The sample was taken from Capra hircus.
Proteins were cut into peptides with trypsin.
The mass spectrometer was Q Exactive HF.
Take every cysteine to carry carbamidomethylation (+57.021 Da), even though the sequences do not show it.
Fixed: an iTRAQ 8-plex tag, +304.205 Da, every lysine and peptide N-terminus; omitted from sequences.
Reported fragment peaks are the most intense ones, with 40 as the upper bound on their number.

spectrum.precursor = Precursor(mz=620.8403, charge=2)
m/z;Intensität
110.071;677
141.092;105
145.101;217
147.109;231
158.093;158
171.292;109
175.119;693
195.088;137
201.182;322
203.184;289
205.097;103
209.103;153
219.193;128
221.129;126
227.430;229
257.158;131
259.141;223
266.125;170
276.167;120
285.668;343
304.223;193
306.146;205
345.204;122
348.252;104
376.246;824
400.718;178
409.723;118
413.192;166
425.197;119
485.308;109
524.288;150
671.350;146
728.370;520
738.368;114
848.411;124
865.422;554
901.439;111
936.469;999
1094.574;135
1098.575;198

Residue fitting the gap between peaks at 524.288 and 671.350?
For a gap of 147.062, the match is phenylalanine (F), with residue mass 147.068.

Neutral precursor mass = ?
The expression (m/z − 1.00728) × 2 evaluates to 1239.666 Da.

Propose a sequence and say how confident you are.
1. AHGFTFTR: 99%

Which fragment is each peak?
imm. H = 110.071, y1-17 = 158.093, y1 = 175.119, internal HG = 195.088, internal GF = 205.097, y2-17 = 259.141, y2 = 276.167, internal GFT = 306.146, a1 = 348.252, b1 = 376.246, b5-18^2+ = 400.718, b5^2+ = 409.723, a2 = 485.308, y4 = 524.288, y5 = 671.350, y6 = 728.370, y7-17 = 848.411, y7 = 865.422

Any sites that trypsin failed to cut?
There are none.

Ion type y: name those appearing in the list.
y1, y2, y4, y5, y6 and y7.

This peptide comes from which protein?
Pyruvate dehydrogenase E1 component subunit alpha (PDHA1, A0A452DK67), residues 123 to 130; the same sequence is also encoded elsewhere (other genes: 2).